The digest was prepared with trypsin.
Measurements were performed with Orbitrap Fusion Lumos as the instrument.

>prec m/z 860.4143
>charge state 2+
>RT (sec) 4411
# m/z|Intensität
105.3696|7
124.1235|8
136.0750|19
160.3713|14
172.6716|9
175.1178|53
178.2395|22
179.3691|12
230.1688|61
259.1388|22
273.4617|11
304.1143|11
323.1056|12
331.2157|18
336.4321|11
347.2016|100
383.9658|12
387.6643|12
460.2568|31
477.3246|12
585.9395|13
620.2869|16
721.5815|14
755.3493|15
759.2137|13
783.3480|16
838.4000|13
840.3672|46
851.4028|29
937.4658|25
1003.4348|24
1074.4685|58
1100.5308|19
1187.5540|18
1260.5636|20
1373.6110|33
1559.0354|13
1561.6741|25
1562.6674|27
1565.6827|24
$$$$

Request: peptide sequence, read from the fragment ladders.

The precursor appears at m/z 860.4143 with charge 2+; its neutral mass is 1718.814 Da.

From the C-terminus, the y series, with water plus one proton (19.018) as its origin:
y1 175.1178: +156.1000 = R
y3 347.2016: +172.0838 = perhaps A + T (order unknown)
y ion 937.4658: +590.2642 = an unread stretch
y ion 1100.5308: +163.0650 = Y
y ion 1260.5636: +160.0328 = C(+57.02)
Whole peptide (MH+) minus the last y ion: 459.26 = perhaps E + T, or M + V, after taking off the terminal +229.16 (order unknown)

b ions, from the N-terminus, starting at a proton (1.007):
b1 331.2157: +330.2084 = T with the terminal +229.16
b2 460.2568: +129.0411 = E
b3 620.2869: +160.0301 = C(+57.02)
b4 783.3480: +163.0611 = Y
b5 840.3672: +57.0192 = G
b6 1003.4348: +163.0676 = Y
b7 1074.4685: +71.0337 = A
b8 1187.5540: +113.0855 = L/I
b10 1373.6110: +186.0570 = perhaps A + D, or E + G (order unknown)
Delta mass, final b ion to full peptide (MH+ minus water): 328.20 = an unread stretch

Reading, N- to C-terminus: [TMT6plex]-TEC[Carbamidomethyl]YGYAL[186.0570][172.0838]R (unresolved stretches are given as masses). Each L may be isoleucine.

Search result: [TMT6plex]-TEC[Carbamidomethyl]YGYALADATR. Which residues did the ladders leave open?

- AD: calculated 186.064, observed 186.0570
- AT: calculated 172.085, observed 172.0838
Its calculated mass is 1718.814 Da, and the precursor gives 1718.814.

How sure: 0.99
Peak annotations: 136.0750 (imm. Y) | 175.1178 (y1) | 230.1688 (cleaved tag) | 259.1388 (y2-NH3) | 331.2157 (b1) | 347.2016 (y3) | 460.2568 (b2) | 620.2869 (b3) | 755.3493 (a4) | 783.3480 (b4) | 840.3672 (b5) | 851.4028 (prec-H2O^2+) | 937.4658 (y9) | 1003.4348 (b6) | 1074.4685 (b7) | 1100.5308 (y10) | 1187.5540 (b8) | 1260.5636 (y11) | 1373.6110 (b10)